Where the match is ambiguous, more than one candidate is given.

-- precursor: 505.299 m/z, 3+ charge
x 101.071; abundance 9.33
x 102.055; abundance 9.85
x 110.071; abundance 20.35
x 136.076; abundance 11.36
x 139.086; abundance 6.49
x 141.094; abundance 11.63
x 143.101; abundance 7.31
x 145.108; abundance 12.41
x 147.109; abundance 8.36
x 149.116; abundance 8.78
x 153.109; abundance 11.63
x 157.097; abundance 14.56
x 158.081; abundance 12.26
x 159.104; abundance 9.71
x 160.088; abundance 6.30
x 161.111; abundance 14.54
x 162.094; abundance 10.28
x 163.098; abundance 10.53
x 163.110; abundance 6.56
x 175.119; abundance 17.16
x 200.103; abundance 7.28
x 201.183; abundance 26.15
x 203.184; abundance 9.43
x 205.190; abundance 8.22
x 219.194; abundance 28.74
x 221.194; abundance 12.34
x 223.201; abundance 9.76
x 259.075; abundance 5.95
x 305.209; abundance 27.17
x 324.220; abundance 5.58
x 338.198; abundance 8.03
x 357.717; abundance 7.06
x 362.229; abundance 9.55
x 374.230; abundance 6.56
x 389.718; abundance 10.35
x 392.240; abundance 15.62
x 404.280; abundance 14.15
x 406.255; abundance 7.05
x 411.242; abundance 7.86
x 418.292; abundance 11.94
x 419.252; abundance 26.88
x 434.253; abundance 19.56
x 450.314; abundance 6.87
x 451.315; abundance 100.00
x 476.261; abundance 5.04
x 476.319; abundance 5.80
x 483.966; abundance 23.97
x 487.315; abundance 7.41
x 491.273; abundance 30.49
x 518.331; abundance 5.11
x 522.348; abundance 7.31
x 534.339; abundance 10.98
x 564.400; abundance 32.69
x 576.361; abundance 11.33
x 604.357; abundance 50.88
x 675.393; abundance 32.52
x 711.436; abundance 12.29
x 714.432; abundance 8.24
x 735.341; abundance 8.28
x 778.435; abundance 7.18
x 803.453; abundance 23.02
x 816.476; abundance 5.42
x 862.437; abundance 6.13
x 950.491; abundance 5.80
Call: [iTRAQ8plex]-Q[Deamidated]GLAQM[Oxidation]LK[iTRAQ8plex], high
Molecular formula: C52[13C]14H116N16[15N]2O19S | Calculated mass: 1512.8795 Da | Explained intensity: 42% | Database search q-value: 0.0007 | From protein: Uncharacterized protein (PTTT1_LOCUS23186, A0A8J9S6G1) | Residues: 24-31 | Taxon: Phaeodactylum tricornutum | Precursor neutral mass: 1512.875 Da
Fragment matches: 451.315 y1, 604.357 b3, 564.400 y2, 675.393 b4, 491.273 b2, 305.209 whole tag, 483.966 prec-CH4SO+++, 803.453 b5, 434.253 b1, 711.436 y3, 576.361 a3, 101.071 immonium Q, 406.255 a1, 950.491 b6

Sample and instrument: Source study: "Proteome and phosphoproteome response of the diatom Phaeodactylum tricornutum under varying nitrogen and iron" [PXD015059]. The biological material was derived from Phaeodactylum tricornutum. Recorded for this sample: material: cells. The sample was digested using trypsin. Which instrument? LTQ Orbitrap Velos.